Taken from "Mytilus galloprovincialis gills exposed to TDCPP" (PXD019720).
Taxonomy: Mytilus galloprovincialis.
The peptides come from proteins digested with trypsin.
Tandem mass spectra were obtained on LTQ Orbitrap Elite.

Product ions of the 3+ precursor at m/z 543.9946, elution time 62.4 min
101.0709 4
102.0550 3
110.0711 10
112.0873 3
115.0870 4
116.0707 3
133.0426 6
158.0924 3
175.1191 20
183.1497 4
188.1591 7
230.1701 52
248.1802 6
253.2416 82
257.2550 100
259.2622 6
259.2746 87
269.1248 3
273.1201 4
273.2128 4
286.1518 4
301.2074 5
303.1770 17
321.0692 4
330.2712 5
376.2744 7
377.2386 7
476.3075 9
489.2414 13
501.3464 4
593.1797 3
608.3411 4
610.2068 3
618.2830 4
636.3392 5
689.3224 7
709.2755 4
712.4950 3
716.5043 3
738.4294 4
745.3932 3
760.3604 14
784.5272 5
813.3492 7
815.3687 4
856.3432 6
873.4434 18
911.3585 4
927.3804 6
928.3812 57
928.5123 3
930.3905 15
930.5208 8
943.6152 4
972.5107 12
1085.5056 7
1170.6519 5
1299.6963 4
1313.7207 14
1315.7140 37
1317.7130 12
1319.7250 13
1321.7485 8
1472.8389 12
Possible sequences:
  (+229.16)-AK(+229.16)VLAAEGEQR (moderate, 65%)
  (+229.16)-AK(+229.16)VIAAEGEQR (very weak, 35%)
Precursor neutral mass: 1628.962 Da
Interpreted peaks for the leading candidate:
* 175.1191 = y1
* 303.1770 = y2
* 489.2414 = y4
* 618.2830 = y5
* 689.3224 = y6
* 760.3604 = y7
* 873.4434 = y8
* 972.5107 = y9
* 301.2074 = b1
* 158.0924 = y1-NH3
* 286.1518 = y2-NH3
* 273.2128 = a1
* 101.0709 = Imm-Q
* 102.0550 = Imm-E
* 112.0873 = Imm-R-NH3
* 230.1701 = tag ion